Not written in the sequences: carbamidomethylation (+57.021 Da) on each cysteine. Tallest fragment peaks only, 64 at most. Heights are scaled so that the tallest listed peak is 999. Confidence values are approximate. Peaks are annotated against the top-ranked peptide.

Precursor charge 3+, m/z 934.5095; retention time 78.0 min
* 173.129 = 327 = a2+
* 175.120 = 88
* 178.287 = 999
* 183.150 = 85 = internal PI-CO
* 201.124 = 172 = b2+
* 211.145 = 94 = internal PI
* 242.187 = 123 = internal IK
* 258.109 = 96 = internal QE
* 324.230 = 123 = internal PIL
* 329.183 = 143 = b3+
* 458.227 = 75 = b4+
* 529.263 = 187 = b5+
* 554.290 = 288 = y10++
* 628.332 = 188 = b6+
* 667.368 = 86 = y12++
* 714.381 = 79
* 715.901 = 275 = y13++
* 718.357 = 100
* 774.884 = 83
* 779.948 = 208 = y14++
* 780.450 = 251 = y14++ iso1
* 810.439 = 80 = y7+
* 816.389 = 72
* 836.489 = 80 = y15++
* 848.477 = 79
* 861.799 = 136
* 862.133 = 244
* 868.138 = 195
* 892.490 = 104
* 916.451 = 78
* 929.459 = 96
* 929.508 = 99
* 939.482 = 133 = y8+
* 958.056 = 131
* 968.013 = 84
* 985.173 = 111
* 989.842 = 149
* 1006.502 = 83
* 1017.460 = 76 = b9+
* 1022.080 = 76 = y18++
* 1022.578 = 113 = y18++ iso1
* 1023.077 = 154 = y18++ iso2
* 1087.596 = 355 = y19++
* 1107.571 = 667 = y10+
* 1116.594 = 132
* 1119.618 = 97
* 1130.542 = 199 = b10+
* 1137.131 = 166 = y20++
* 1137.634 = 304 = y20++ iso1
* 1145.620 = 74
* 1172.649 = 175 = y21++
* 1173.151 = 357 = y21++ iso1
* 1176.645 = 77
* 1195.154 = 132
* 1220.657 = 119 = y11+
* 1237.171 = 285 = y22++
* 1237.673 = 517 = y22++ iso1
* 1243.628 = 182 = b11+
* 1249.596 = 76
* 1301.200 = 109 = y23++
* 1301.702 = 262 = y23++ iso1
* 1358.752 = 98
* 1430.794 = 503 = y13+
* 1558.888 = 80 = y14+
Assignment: SLQEAVMEEIIKPILPAEW[+3.9949]LTSATK (0.80)
Observed mass: 2800.507 Da

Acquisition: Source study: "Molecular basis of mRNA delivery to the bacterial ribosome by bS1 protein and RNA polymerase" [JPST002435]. Species: Escherichia coli. Protease for the digest: trypsin. Acquired on Orbitrap Fusion Lumos with HCD.